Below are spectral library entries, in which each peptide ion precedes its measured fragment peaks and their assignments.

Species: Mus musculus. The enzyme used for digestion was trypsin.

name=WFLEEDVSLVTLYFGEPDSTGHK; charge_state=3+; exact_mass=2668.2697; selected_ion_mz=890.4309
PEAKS
110.072[68] "imm H" | 120.081[424] "imm F" | 129.102[73] "y1-H2O" |
130.065[141] | 132.081[92] | 136.076[553] "imm Y" |
159.092[445] "imm W" | 170.060[77] | 183.113[118] "int(SL-H2O)" |
187.144[62] "int(TL-CO)" | 201.123[77] "int(SL)" | 215.139[128] "int(TL)" |
234.128[302] | 243.133[111] "int(LE)" | 244.112[83] |
261.135[107] | 283.143[125] "int(YF-CO)" | 284.172[91] "y2" |
289.133[566] | 296.196[122] | 306.160[812] "a2" |
311.138[63] "int(YF)" | 317.127[115] | 334.155[486] "b2" |
341.192[106] "y3" | 371.181[71] "y7^2" | 383.229[69] |
442.241[71] "y4" | 447.240[122] "b3" | 487.202[100] "int(LEED)" |
529.272[254] "y5" | 537.746[64] "y10^2" | 595.244[114] "int(PDSTGH)" |
642.811[76] | 651.325[133] | 655.290[88] |
660.326[73] | 673.301[74] | 705.332[63] "b5" |
709.440[139] | 723.334[98] "y7-H2O" | 741.352[1000] "y7" |
803.336[71] | 820.355[101] "b6" | 852.386[62] "y8-H2O" |
870.393[141] "y8" | 909.406[73] "y9-H2O" | 919.419[112] "b7" |
920.535[94] | 927.416[899] "y9" | 968.499[65] |
988.439[124] "b8-H2O" | 989.422[84] | 1006.455[89] "b8" |
1056.472[98] "y10-H2O" | 1074.484[805] "y10" | 1101.528[80] "b9-H2O" |
1119.540[119] "b9" | 1219.556[75] | 1237.548[724] "y11" |
1301.634[104] "b11-H2O" | 1350.634[186] "y12" | 1451.678[387] "y13" |
1550.757[114] "y14"
$$$$
Estimated confidence: confident

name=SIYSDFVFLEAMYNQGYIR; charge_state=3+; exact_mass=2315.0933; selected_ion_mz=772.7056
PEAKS
102.055[69] "imm E" | 104.053[124] "imm M" | 120.081[306] "imm F" |
127.087[27] | 128.107[43] | 136.076[551] "imm Y" |
173.128[1000] "a2" | 175.092[31] | 175.119[204] "y1" |
201.087[29] "int(EA)" | 201.123[273] "b2" | 215.138[27] "int(LE-CO)" |
219.149[39] "int(FV-CO)" | 233.165[81] "int(FL-CO)" | 243.134[71] "int(LE)" |
247.144[56] "int(FV)" | 251.103[33] "int(YS)" | 261.160[68] "int(FL)" |
263.103[34] "int(DF)" | 267.116[41] | 278.114[33] "int(YN)" |
288.203[109] "y2" | 314.171[36] "int(LEA)" | 348.118[54] "int(YSD-H2O)" |
350.134[92] "int(SDF)" | 362.171[41] "int(DFV)" | 364.187[43] "b3" |
366.129[108] "int(YSD)" | 390.202[52] "int(FLE)" | 394.213[29] "int(FVF)" |
449.202[73] "int(SDFV)" | 451.269[60] "y3" | 485.202[59] |
508.288[231] "y4" | 509.300[39] | 513.196[54] "int(YSDF)" |
548.235[55] "b5-H2O" | 566.249[31] "b5" | 567.245[28] |
584.272[38] | 596.269[41] | 612.264[52] |
619.320[42] "y5-NH3" | 636.346[158] "y5" | 695.301[72] "b6-H2O" |
713.314[46] "b6" | 733.363[64] "y6-NH3" | 750.389[392] "y6" |
759.335[38] | 794.373[78] "b7-H2O" | 812.381[67] "b7" |
896.424[60] "y7-NH3" | 913.451[553] "y7" | 941.441[48] "b8-H2O" |
959.448[50] "b8" | 1027.465[29] "y8-NH3" | 1044.493[317] "y8" |
1072.508[35] | 1098.505[32] "y9-NH3" | 1115.529[299] "y9" |
1227.549[33] "y10-NH3" | 1244.573[223] "y10" | 1357.658[85] "y11" |
1504.726[110] "y12"
$$$$
Estimated confidence: confident